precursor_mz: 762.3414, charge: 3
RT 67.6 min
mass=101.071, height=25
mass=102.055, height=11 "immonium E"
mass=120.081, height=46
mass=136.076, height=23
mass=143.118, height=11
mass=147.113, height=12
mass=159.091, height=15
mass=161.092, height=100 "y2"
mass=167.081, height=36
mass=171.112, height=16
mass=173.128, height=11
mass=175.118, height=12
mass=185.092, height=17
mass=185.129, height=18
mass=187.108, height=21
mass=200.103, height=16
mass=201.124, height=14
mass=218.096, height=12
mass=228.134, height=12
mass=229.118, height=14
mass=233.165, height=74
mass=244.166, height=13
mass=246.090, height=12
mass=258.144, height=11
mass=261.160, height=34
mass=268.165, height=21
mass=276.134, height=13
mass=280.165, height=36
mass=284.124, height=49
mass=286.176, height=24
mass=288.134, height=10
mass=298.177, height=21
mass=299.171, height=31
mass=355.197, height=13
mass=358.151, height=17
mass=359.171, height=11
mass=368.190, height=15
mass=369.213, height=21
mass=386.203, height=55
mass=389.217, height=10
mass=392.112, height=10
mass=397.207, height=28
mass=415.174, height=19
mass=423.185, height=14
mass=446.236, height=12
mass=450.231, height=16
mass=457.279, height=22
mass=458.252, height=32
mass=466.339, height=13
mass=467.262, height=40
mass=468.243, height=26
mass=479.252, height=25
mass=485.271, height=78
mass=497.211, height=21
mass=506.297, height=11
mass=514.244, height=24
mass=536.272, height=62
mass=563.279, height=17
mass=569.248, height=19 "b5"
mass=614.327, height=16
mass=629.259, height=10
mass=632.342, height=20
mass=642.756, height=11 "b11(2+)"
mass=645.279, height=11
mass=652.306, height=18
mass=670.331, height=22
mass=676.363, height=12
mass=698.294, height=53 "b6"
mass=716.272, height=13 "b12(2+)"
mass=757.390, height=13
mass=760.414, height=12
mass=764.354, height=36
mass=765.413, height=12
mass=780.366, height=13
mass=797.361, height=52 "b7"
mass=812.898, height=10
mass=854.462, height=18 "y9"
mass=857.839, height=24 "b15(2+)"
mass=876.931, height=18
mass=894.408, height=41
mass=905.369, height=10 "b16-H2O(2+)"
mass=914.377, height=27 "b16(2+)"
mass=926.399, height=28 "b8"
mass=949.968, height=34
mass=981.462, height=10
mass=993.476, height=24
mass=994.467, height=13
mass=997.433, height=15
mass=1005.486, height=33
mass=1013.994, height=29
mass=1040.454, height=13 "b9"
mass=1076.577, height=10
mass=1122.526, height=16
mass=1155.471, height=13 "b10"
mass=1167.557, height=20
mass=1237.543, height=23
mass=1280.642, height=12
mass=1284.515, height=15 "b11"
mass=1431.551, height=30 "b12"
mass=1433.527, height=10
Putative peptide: SHC(cam)IAEVENDEM(ox)PADLPSLAA - 0.99
Monoisotopic mass: 2283.9988 Da
Precursor mass error: +1.6 ppm
Explained intensity: 20%
Species: Homo sapiens
Neutral mass: 2284.002 Da
Order not fixed by the main ion series: S1-A5, P13-D15, P17-L19

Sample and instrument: The sample was prepared from Homo sapiens. Proteins were proteolysed with trypsin. Setup: Q Exactive, HCD.